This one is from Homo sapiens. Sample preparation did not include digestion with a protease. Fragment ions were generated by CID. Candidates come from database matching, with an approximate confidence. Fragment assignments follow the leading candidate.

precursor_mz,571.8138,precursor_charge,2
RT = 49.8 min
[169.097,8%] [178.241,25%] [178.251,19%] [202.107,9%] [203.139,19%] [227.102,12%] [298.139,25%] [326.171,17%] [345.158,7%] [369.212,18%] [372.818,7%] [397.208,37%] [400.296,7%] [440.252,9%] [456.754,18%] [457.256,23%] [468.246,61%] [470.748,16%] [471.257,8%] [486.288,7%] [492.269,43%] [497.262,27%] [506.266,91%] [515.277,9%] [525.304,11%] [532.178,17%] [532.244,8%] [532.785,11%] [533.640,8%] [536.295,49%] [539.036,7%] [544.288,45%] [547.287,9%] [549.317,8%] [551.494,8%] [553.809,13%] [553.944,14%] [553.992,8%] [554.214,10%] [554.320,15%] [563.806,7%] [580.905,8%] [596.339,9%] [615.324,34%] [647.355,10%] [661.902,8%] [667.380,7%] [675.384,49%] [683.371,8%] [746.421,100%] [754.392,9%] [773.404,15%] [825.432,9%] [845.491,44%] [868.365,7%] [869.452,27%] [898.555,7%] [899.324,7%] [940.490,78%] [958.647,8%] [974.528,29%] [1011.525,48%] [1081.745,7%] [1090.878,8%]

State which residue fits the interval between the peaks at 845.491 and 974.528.
A residue mass of 129.043, that of glutamate (E), matches the observed gap of 129.037.

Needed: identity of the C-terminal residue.
Residue: leucine or isoleucine (L/I).

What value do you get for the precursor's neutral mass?
Subtract 1.00728 from the m/z and multiply the result by 2: 1141.613 Da.

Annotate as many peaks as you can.
y2: 203.139
y5: 547.287
y6: 675.384
y7: 746.421
y8: 845.491
y9: 974.528
y10 2+: 536.295
b2: 169.097
b3: 298.139
b4: 397.208
b5: 468.246
b6: 596.339
b7: 683.371
b8: 869.452
b9: 940.490
b9 2+: 470.748
b10: 1011.525
b10 2+: 506.266
b10-H2O 2+: 497.262
a4: 369.212
a5: 440.252
internal PE: 227.102
internal PEV: 326.171
internal SWA: 345.158
internal PEVAK: 525.304

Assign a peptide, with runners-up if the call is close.
APEVAKSWAAL
Certainty: secure